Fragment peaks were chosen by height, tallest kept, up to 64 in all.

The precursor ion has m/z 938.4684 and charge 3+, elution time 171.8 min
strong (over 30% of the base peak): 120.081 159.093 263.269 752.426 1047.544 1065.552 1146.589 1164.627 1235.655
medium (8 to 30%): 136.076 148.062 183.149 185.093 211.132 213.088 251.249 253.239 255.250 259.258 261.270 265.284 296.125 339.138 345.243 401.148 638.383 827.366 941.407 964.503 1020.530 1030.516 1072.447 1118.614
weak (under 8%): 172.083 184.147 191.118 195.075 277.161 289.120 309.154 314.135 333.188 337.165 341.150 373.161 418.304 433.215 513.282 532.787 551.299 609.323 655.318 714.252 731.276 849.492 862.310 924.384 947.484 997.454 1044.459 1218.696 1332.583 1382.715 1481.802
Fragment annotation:
148.062  y1+ +E
1332.583  y12+
418.304  b1+ +[+304.2071]-I
638.383  b3+ +GY
752.426  b4+ +N
849.492  b5+ +P
964.503  b6+ +D
1065.552  b7+ +T
1164.627  b8+ +V
1235.655  b9+ +A
1382.715  b10+ +F
1481.802  b11+ +V
947.484  b6-NH3+
1047.544  b7-H2O+
1146.589  b8-H2O+
185.093  int(PD-CO)
213.088  int(PD)
296.125  int(PDT-H2O)
314.135  int(PDT)
655.318  int(PISGWN)
120.081  immonium F
136.076  immonium Y
159.093  immonium W
Peptide call: [+304.2071]-IGYNPDTVAFVPISGWNGDNMLE (99%)
Matched intensity: 60%; Bonds covered: 11 of 22; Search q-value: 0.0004; Neutral mass: 2812.383 Da; Peptide ends: one end was not made by the enzyme; Order not fixed by the main ion series: G2-Y3, P12-L22

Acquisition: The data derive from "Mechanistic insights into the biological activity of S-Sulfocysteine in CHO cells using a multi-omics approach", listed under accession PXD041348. The sample was taken from Cricetulus griseus. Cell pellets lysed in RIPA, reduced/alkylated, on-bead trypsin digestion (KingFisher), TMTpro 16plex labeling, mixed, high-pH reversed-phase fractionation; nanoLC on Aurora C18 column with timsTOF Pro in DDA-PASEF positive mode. Enzyme used for proteolysis: trypsin. Which instrument? timsTOF Pro.